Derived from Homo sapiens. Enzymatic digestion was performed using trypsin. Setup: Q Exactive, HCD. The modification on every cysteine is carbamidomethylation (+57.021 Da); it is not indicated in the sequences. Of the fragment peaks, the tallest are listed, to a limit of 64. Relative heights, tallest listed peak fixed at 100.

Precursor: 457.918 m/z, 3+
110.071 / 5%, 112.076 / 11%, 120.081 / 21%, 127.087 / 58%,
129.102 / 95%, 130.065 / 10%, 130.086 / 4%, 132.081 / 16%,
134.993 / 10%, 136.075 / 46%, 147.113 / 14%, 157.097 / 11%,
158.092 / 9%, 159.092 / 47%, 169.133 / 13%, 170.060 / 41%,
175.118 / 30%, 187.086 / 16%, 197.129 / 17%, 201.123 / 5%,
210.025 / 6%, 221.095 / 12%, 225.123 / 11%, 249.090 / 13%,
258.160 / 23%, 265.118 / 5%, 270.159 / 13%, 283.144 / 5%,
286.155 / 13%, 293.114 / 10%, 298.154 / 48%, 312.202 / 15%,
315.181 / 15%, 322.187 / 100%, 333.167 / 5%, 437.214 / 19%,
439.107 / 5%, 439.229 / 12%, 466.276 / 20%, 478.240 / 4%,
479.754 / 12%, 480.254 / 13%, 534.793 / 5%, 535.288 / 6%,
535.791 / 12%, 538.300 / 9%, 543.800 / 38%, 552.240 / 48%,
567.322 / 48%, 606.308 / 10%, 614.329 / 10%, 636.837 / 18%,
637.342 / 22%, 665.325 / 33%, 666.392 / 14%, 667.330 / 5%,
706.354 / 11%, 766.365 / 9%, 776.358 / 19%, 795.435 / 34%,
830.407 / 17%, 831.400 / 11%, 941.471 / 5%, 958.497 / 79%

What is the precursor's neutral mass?
With 1.00728 as the proton mass, (m/z − 1.00728) × 3 = 1370.732 Da.

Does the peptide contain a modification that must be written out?
No, nothing to report.

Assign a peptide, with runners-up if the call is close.
* VWKYEVTYRK, almost certain

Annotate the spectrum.
y1 +K (147.11), y3 +YR (466.28), y4 +T (567.32), y5 +V (666.39), y6 +E (795.44), y7 +Y (958.50), y7++ (479.75), y8++ +K (543.80), y9++ +W (636.84), b2 +VW (286.16), b5 +KYE (706.35), y1-H2O (129.10), y1-NH3 (130.09), y7-NH3 (941.47), y8-H2O++ (534.79), y8-NH3++ (535.29), a2 (258.16), internal-WKY (478.24), Imm-Y (136.08), Imm-W (159.09), y7++ iso1 (480.25), y9++ iso1 (637.34)

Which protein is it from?
Ephrin type-A receptor 2 (EPHA2, P29317), residues 466 to 475.

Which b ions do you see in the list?
b2 and b5.